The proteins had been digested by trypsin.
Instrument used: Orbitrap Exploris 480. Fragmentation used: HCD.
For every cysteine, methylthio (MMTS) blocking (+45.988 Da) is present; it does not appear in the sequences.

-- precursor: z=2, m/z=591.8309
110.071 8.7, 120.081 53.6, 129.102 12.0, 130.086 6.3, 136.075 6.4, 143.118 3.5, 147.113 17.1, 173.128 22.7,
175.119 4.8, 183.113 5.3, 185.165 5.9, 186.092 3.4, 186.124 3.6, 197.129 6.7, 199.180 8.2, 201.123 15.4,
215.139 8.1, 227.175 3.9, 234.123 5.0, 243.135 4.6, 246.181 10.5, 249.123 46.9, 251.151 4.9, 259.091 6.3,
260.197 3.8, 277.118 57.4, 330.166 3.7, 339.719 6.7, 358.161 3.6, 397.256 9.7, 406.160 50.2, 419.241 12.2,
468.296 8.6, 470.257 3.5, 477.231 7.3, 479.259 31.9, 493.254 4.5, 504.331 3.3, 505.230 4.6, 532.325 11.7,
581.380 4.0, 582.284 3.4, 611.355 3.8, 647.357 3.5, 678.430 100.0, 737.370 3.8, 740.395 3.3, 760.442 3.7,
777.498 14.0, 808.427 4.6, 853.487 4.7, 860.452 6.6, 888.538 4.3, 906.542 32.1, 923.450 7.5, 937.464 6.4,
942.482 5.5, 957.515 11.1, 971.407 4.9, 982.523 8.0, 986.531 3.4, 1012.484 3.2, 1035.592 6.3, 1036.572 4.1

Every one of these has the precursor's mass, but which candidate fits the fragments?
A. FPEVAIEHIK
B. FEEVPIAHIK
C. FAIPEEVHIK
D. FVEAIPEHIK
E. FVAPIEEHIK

Answer: B
In terms of matched b and y ions, the counts are 5 for A, 13 for B, 5 for C, 5 for D and 5 for E.

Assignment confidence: 99%
Peaks accounted for: y1 at 147.113, y2 at 260.197, y3 at 397.256, y4 at 468.296, y5 at 581.380, y6 at 678.430, y6++ at 339.719, y7 at 777.498, y8 at 906.542, y9 at 1035.592, b2 at 277.118, b3 at 406.160, b4 at 505.230, y1-H2O at 129.102, y1-NH3 at 130.086, y8-H2O at 888.538, a2 at 249.123, a4 at 477.231, internal VP at 197.129, internal HI at 251.151, internal EE at 259.091, internal EEV at 358.161, internal PIAH at 419.241, internal PIAHI at 532.325, Imm-H at 110.071, Imm-F at 120.081